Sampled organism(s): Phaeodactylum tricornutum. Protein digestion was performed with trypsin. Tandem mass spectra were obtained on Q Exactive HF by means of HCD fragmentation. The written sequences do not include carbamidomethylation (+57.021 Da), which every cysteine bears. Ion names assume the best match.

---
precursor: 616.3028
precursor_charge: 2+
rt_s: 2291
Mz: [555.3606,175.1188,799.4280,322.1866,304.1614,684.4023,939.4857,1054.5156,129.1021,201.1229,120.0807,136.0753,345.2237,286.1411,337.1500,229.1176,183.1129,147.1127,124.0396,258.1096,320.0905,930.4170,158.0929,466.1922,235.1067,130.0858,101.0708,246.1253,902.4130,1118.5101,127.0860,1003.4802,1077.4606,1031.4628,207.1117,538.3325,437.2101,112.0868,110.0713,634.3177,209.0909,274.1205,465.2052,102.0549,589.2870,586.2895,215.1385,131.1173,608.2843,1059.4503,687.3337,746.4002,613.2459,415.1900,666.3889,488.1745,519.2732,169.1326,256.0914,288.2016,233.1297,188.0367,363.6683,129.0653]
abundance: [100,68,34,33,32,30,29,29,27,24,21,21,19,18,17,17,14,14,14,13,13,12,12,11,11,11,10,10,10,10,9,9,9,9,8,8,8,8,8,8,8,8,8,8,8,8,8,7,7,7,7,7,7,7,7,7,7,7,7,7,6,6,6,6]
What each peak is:
| m/z | ion |
|---|---|
| 175.12 | y1+ +R |
| 288.20 | y2+ +L |
| 345.22 | y3+ +G |
| 555.36 | y5+ +PL |
| 684.40 | y6+ +E |
| 799.43 | y7+ +D |
| 1003.48 | y9+ +GM[Oxidation] |
| 1118.51 | y10+ +D |
| 229.12 | b2+ +ID |
| 286.14 | b3+ +G |
| 158.09 | y1-NH3+ |
| 538.33 | y5-NH3+ |
| 666.39 | y6-H2O+ |
| 939.49 | y9-CH4SO+ |
| 1054.52 | y10-CH4SO+ |
| 613.25 | b6-CH4SO+ |
| 201.12 | a2+ |
| 320.09 | int. DGM[Oxidation] |
| 102.05 | imm E |
| 112.09 | imm R-NH3 |
What it could be:
#1 IDGM[Oxidation]DEPLGLR 99%
Modified residues: oxidation on M4
Molecular formula: C51H86N14O19S
Theoretical neutral mass: 1230.5914 Da
Mass error: -0.3 ppm
Matched intensity: 49%
Cleavages seen: 9 of 10
Species: Phaeodactylum tricornutum
Neutral mass: 1230.591 Da
Residues whose order the peaks leave open: P7-L8